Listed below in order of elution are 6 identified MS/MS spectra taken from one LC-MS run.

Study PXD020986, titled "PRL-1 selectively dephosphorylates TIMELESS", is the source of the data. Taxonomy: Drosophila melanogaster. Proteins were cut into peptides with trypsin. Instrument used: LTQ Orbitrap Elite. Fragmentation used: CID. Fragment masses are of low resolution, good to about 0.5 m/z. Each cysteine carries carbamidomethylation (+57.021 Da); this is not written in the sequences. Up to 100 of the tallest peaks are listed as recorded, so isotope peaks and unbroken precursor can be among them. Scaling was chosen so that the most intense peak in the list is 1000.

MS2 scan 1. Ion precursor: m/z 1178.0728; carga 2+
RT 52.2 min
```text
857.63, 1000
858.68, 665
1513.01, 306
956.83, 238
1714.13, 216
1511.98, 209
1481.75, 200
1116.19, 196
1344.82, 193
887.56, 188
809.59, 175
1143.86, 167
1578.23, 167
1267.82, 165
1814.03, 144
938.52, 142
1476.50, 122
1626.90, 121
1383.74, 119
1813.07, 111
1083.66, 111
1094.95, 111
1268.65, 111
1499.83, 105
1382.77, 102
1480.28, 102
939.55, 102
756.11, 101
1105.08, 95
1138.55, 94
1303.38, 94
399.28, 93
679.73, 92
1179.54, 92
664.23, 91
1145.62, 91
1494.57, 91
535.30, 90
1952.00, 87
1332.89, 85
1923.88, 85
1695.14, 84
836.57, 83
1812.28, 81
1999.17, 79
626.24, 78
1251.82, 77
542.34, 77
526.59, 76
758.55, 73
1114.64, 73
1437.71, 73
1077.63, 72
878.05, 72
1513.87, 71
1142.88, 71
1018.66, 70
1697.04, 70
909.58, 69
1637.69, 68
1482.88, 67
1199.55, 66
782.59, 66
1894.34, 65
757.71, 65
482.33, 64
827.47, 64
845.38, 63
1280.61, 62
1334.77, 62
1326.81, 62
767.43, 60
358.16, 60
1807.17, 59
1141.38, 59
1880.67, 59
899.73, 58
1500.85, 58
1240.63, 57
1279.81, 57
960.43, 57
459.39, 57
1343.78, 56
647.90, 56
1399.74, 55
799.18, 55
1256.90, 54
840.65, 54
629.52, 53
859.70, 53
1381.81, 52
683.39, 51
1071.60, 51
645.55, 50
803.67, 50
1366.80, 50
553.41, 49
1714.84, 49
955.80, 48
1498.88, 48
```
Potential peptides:
1. QNDSVVSNPASNADVPDSVAQLK, 0.99
Protein: Cyclin-dependent kinase 12 (Cdk12, Q9VP22)
Location: 646-668
Fragment assignments:
459.39 y4
645.55 y6
857.63 y8
956.83 y9
1142.88 y11
1256.90 y12
1343.78 y13
1511.98 y15
1812.28 y18
358.16 b3
1399.74 b14
1498.88 b15
840.65 y8-NH3
1326.81 y13-NH3
827.47 b8-NH3
1267.82 b13-NH3
1381.81 b14-H2O
1382.77 b14-NH3
1481.75 b15-NH3
858.68 y8 iso1
1268.65 b13-NH3 iso1
1482.88 b15-NH3 iso1

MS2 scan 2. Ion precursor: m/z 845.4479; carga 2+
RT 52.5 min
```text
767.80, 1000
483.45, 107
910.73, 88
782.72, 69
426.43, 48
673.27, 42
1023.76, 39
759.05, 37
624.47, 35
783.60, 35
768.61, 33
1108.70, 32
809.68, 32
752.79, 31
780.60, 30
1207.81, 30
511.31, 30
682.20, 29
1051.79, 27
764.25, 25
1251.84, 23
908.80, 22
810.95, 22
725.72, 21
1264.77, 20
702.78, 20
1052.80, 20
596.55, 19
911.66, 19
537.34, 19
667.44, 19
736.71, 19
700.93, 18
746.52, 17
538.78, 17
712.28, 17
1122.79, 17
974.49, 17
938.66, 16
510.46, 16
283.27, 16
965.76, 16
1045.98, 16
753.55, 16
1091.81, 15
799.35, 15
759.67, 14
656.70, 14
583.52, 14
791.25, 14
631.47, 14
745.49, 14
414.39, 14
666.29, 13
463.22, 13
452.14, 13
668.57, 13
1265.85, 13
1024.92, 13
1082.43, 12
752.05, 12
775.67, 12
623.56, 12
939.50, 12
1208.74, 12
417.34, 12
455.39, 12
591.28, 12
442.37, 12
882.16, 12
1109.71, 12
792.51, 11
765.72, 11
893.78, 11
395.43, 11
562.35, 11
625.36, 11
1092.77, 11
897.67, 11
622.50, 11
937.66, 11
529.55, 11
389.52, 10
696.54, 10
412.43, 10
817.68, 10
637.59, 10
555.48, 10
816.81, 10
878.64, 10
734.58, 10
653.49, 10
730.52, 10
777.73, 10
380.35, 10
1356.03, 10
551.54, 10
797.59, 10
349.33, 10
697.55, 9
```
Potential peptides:
1. GVPGQEVIQGEIGPPGR, 0.99
Protein: Viking, isoform A (vkg, Q9VMV5)
Location: 805-821
Fragment assignments:
426.43 y4
483.45 y5
725.72 y7
782.72 y8
910.73 y9
1023.76 y10
1251.84 y12
767.80 y15++
780.60 b8
908.80 b9
1207.81 b12
1264.77 b13
783.60 y8 iso1
911.66 y9 iso1
1024.92 y10 iso1
1208.74 b12 iso1
1265.85 b13 iso1

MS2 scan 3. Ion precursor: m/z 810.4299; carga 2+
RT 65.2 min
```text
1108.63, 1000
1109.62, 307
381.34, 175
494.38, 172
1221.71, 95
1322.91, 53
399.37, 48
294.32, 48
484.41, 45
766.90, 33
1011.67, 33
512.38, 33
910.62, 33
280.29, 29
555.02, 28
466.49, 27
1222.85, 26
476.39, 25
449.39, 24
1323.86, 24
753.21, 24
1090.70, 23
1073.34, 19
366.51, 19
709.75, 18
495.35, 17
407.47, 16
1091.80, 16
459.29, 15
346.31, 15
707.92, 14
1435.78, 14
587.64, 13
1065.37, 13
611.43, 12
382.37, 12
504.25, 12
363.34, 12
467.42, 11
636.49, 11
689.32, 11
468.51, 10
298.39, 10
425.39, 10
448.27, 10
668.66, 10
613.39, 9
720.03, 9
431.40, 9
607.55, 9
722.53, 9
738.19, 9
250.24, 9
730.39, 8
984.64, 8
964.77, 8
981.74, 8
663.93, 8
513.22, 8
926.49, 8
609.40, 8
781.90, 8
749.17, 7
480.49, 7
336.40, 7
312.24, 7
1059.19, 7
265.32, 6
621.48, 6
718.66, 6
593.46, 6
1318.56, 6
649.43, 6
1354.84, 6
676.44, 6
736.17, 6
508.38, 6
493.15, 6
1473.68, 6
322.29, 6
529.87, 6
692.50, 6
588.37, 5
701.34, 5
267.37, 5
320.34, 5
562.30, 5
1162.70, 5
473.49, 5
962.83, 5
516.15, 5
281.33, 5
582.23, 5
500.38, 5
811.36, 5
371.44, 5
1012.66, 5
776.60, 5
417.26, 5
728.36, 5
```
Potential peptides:
1. SPLTIPTTSLTEMTK, 0.99
Protein: Protein timeless (tim, P49021)
Location: 868-882
Fragment assignments:
910.62 y8
1108.63 y10
555.02 y10++
1221.71 y11
1322.91 y12
766.90 y14++
399.37 b4
512.38 b5
1090.70 y10-H2O
280.29 b3-H2O
381.34 b4-H2O
494.38 b5-H2O
484.41 a5
382.37 b4-H2O iso1
495.35 b5-H2O iso1
513.22 b5 iso1
1091.80 y10-H2O iso1
1109.62 y10 iso1
1222.85 y11 iso1
1323.86 y12 iso1

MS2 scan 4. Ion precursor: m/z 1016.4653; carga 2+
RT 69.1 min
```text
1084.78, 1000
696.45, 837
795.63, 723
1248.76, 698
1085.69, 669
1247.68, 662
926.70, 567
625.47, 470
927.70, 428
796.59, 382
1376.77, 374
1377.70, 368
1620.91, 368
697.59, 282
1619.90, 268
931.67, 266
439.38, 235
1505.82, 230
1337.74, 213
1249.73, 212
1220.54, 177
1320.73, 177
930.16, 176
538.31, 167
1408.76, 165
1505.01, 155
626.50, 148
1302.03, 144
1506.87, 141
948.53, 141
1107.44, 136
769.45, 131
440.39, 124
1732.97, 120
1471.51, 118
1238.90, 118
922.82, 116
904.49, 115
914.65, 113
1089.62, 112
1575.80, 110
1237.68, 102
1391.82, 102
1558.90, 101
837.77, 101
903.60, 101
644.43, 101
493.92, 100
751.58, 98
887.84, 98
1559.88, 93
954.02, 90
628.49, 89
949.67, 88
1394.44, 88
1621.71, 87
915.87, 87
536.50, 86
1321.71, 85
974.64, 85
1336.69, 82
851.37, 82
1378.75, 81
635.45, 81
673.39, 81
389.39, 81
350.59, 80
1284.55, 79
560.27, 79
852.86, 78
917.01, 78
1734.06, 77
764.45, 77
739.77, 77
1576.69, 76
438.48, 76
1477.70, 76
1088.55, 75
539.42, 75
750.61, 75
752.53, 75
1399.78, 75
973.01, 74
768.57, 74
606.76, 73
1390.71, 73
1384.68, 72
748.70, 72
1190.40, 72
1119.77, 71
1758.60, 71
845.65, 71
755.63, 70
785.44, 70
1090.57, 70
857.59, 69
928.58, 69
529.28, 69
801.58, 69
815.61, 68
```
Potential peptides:
1. ANNLDQEYSAMVASVYEK, 0.99
Protein: Protein timeless (tim, P49021)
Location: 1343-1360
Fragment assignments:
439.38 y3
538.31 y4
625.47 y5
696.45 y6
795.63 y7
926.70 y8
1084.78 y10
1247.68 y11
1376.77 y12
1505.01 y13
1619.90 y14
1732.97 y15
785.44 b7
948.53 b8
1237.68 b11
1336.69 b12
801.58 y14-H2O++
768.57 b7-NH3
931.67 b8-NH3
1088.55 b10-H2O
1089.62 b10-NH3
1220.54 b11-NH3
1390.71 b13-NH3
1477.70 b14-NH3
1575.80 b15-H2O
628.49 a6
539.42 y4 iso1
626.50 y5 iso1
697.59 y6 iso1
796.59 y7 iso1
927.70 y8 iso1
949.67 b8 iso1
1085.69 y10 iso1
1090.57 b10-NH3 iso1
1377.70 y12 iso1
1734.06 y15 iso1

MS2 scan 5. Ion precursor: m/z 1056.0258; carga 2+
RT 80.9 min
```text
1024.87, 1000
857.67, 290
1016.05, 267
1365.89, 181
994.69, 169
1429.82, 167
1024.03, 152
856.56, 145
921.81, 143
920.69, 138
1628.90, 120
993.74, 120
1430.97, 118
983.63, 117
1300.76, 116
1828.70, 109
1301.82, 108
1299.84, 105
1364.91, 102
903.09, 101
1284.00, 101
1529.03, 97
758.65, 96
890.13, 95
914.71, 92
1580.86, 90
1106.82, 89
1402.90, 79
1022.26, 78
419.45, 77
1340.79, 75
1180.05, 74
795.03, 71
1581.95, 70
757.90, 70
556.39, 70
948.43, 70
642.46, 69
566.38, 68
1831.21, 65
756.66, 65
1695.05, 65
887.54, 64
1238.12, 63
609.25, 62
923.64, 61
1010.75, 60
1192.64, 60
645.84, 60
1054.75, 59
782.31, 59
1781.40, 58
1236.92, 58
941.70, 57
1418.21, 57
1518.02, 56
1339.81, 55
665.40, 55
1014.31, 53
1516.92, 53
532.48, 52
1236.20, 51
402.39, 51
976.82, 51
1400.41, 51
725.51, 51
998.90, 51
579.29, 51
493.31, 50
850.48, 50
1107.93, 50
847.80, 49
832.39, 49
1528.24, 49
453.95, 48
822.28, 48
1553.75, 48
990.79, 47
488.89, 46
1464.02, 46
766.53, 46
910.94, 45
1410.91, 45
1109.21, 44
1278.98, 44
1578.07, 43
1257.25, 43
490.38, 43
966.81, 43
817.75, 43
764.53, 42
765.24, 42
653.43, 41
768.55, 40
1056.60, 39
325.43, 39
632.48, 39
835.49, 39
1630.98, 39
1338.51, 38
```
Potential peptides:
1. GYSYLVEELHM(ox)QLLSNAK, 0.90
Protein: Protein timeless (tim, P49021)
Location: 596-613
Fragment assignments:
532.48 y5
920.69 y8
1299.84 y11
764.53 y13++
1338.51 b11
566.38 b5-H2O
665.40 b6-H2O
556.39 a5

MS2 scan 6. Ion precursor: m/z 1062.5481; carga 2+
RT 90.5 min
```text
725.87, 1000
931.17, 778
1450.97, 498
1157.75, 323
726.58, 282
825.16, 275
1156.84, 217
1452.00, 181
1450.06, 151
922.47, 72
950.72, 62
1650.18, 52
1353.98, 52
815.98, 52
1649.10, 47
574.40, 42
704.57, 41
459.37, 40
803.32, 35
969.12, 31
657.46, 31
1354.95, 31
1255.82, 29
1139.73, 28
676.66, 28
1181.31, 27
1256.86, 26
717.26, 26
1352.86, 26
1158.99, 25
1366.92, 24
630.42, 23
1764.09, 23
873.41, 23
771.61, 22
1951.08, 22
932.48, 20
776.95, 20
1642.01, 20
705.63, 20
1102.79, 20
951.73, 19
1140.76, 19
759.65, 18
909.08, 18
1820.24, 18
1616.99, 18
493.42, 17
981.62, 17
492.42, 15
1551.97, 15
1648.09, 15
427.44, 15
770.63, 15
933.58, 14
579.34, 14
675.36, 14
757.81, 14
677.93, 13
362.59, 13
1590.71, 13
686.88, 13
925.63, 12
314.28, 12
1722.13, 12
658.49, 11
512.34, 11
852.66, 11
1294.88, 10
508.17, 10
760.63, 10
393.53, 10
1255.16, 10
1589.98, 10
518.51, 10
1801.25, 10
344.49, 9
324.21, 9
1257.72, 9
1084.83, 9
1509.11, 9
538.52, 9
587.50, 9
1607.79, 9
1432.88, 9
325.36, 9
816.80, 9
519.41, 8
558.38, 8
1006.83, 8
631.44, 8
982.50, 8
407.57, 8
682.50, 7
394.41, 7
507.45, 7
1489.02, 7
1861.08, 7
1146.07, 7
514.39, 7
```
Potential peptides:
1. YTPDPTPPVPNWLQLVMR, 0.90
Protein: Protein timeless (tim, P49021)
Location: 1199-1216
Fragment assignments:
1156.84 y9
1255.82 y10
1352.86 y11
1450.06 y12
725.87 y12++
574.40 b5
1139.73 y9-NH3
459.37 b4-H2O
657.46 b6-H2O
950.72 b9-H2O
1450.97 a13
658.49 b6-H2O iso1
951.73 b9-H2O iso1
1140.76 y9-NH3 iso1
1256.86 y10 iso1